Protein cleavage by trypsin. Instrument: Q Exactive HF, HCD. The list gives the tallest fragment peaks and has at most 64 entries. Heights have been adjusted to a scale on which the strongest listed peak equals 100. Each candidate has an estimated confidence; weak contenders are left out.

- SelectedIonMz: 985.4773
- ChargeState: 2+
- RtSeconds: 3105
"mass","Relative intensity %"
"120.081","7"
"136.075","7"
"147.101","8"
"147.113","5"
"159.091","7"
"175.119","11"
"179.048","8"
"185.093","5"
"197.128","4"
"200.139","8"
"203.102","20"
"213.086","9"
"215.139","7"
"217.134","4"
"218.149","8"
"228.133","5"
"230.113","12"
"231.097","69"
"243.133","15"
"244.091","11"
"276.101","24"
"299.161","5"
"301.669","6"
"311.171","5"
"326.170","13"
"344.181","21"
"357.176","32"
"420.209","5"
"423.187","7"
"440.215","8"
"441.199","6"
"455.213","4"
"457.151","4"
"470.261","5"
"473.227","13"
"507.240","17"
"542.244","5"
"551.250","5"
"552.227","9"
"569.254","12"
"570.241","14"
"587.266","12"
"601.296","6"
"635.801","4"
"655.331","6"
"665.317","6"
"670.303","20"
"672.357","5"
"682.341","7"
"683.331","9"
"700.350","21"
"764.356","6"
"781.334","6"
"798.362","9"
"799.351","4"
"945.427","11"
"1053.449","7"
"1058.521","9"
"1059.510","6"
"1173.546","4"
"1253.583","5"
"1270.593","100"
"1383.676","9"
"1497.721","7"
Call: TEIENLPDLFQYSSDAK (confident, 99%)
Modifications: none | Chemical formula: C87H132N20O32 | Theoretical neutral mass: 1968.9317 Da | Error: +4.3 ppm | Precursor neutral mass: 1968.940 Da | Residues the ladder does not order: T1-E2, S14-D15
Fragment annotation:
- immonium F, 120.081
- immonium Y, 136.075
- y1, 147.113
- y2-H2O, 200.139
- a2, 203.102
- b2-H2O, 213.086
- int(EI-CO), 215.139
- y2, 218.149
- int(NL), 228.133
- b2, 231.097
- int(EI), 243.133
- int(EN), 244.091
- b3-H2O, 326.170
- b3, 344.181
- int(IEN), 357.176
- y4, 420.209
- int(NLPD), 440.215
- b4-H2O, 455.213
- int(IENL), 470.261
- b4, 473.227
- y5, 507.240
- b5-H2O, 569.254
- b5-NH3, 570.241
- b5, 587.266
- int(PDLFQ), 601.296
- y11++, 635.801
- y6, 670.303
- a6, 672.357
- b6-H2O, 682.341
- b6, 700.350
- int(PDLFQY), 764.356
- y7-NH3, 781.334
- y7, 798.362
- y8, 945.427
- y9, 1058.521
- y10, 1173.546
- y11, 1270.593
- y12, 1383.676
- y13, 1497.721